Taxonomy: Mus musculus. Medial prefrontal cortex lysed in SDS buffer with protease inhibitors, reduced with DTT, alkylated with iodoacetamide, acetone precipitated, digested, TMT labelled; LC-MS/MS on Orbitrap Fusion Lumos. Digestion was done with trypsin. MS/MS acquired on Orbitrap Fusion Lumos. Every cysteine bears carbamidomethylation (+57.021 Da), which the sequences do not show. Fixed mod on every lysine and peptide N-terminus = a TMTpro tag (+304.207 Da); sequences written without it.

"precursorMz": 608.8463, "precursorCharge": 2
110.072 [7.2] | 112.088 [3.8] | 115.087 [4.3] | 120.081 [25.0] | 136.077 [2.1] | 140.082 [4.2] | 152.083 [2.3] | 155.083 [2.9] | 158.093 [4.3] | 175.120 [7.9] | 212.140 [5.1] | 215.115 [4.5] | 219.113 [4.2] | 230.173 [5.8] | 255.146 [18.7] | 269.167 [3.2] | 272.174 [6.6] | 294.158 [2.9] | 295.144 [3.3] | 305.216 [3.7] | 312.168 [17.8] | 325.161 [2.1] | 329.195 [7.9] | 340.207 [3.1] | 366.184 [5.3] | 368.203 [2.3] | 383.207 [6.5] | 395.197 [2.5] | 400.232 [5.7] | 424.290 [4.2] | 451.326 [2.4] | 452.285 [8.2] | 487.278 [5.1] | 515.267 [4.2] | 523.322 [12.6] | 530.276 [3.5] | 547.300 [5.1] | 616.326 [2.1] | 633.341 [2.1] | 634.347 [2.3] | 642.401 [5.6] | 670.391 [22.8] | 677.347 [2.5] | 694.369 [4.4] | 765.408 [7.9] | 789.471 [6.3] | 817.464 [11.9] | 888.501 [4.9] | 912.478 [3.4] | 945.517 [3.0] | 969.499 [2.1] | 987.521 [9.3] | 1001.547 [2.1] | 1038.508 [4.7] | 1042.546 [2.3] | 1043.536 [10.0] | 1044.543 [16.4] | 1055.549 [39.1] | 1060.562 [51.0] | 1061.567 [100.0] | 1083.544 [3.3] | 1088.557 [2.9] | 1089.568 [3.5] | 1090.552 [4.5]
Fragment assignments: 175.120 y1 +R, 272.174 y2 +P, 329.195 y3 +G, 400.232 y4 +A, 547.300 y5 +F, 694.369 y6 +F, 765.408 y7 +A, 383.207 y7++, 452.285 b1 +F, 523.322 b2 +A, 670.391 b3 +F, 817.464 b4 +F, 888.501 b5 +A, 945.517 b6 +G, 158.093 y1-NH3, 255.146 y2-NH3, 312.168 y3-NH3, 530.276 y5-NH3, 677.347 y6-NH3, 424.290 a1, 642.401 a3, 789.471 a4, 366.184 int(AFF), 112.088 Imm-R-NH3, 120.081 Imm-F, 305.216 tag ion
Candidate: FAFFAGPR 0.99
PTMs: only the fixed ones; Formula: C54[13C]7H86N12[15N]2O12; Calculated mass: 1215.6725 Da; Precursor error: +4.5 ppm; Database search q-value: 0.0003; Taxon: Mus musculus; Precursor neutral mass: 1215.678 Da